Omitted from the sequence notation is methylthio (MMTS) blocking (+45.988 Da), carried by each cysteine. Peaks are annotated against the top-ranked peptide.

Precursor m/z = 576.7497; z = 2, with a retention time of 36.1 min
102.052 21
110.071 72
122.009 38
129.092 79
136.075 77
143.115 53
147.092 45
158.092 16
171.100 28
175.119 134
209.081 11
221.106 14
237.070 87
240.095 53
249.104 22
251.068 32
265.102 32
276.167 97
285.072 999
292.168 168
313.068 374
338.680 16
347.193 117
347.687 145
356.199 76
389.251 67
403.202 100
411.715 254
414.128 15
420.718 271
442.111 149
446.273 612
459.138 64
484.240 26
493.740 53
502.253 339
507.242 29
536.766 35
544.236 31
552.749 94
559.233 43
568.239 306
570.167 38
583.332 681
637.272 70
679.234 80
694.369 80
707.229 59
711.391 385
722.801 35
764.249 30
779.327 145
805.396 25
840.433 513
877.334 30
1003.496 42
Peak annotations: [(110.071, "Imm-H"), (122.009, "a_1"), (136.075, "Imm-Y"), (158.092, "y_1-NH3"), (175.119, "y_1"), (276.167, "y_2"), (285.072, "a_2"), (292.168, "y_5++"), (313.068, "b_2"), (347.193, "y_6-H2O++"), (347.687, "y_6-NH3++"), (356.199, "y_6++"), (389.251, "y_3"), (411.715, "y_7-H2O++"), (420.718, "y_7++"), (442.111, "b_3"), (446.273, "y_4"), (493.740, "y_8-NH3++"), (502.253, "y_8++"), (568.239, "precursor-NH3++"), (570.167, "b_4"), (583.332, "y_5"), (679.234, "a_5"), (694.369, "y_6-NH3"), (707.229, "b_5"), (711.391, "y_6"), (764.249, "b_6"), (840.433, "y_7"), (877.334, "b_7"), (1003.496, "y_8")]
Possible identities:
1. CYEQHGLTR (prob. 99%)
Modifications: only the fixed ones
Molecular formula: C47H73N15O15S2
Precursor error: -0.3 ppm
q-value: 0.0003
Measured neutral mass: 1151.485 Da
Order not shown by the fragments: none

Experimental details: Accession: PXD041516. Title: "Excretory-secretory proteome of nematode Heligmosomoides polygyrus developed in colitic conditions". Organism of origin: Heligmosomoides polygyrus bakeri. The study compares the excretory-secretory proteins of Heligmosomoides polygyrus bakeri fourth-stage larvae, males and females, that developed in mice with dextran sulphate sodium-induced colitis or in untreated control mice. Larvae were collected six days after infection, cultured by sex, and their secreted proteins identified by LC-MS/MS. Cleaved with trypsin. Tandem mass spectra were obtained on LTQ Orbitrap Elite.